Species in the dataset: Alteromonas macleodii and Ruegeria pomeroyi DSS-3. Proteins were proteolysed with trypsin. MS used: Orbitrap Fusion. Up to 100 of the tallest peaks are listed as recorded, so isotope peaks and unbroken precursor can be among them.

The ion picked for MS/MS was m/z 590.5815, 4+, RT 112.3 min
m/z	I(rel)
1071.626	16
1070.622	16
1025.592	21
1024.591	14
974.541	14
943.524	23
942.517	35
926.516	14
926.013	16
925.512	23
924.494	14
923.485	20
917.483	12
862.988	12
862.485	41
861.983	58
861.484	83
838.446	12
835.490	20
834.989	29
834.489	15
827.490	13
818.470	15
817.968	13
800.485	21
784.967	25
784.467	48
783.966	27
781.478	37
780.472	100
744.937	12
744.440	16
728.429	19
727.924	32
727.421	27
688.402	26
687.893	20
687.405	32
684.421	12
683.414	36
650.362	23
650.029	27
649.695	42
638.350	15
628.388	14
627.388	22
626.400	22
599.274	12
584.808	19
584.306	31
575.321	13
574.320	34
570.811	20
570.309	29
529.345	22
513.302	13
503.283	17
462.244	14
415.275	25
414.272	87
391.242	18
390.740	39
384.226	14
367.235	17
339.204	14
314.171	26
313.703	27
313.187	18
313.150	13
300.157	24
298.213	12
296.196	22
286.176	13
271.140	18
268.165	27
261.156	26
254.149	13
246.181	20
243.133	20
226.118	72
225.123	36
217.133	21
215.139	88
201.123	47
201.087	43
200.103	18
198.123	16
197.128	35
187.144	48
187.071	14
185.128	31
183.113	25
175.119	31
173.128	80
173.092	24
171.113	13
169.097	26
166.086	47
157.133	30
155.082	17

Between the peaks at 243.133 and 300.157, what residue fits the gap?
A difference of 57.024 is observed; it matches glycine (G), residue mass 57.021.

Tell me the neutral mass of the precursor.
Mass (neutral) 2358.297 Da, computed as (m/z − 1.00728) × 4.

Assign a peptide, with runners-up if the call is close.
ELGLPQSFIGRHPFPGPGLAIR - near certain, 99%

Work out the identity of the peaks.
175.119 y1; 529.345 y5; 626.400 y6; 313.703 y6^2; 683.414 y7; 780.472 y8; 390.740 y8^2; 1024.591 y10; 687.893 y13^2; 744.440 y14^2; 817.968 y15^2; 861.484 y16^2; 925.512 y17^2; 649.695 y18^3; 243.133 b2; 300.157 b3; 638.350 b6; 225.123 b2-H2O; 215.139 a2; 268.165 int(GLP); 298.213 int(LAI); 313.150 int(PQS); 339.204 int(LPQ); 391.242 y8^2 13C; 650.029 y18^3 13C; 650.362 y18^3 13C2; 684.421 y7 13C; 744.937 y14^2 13C; 781.478 y8 13C; 818.470 y15^2 13C; 861.983 y16^2 13C; 862.485 y16^2 13C2; 862.988 y16^2 13C3; 926.013 y17^2 13C; 926.516 y17^2 13C2

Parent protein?
GMP synthase [glutamine-hydrolyzing] (guaA, Q5LRL6, Ruegeria pomeroyi), residues 384 to 405.

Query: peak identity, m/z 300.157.
Peak at m/z 300.157, assigned b3: the first 3 residues (ELG), charge 1+.

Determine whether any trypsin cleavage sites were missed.
missed=1; after R11.

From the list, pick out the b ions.
b2, b3 and b6.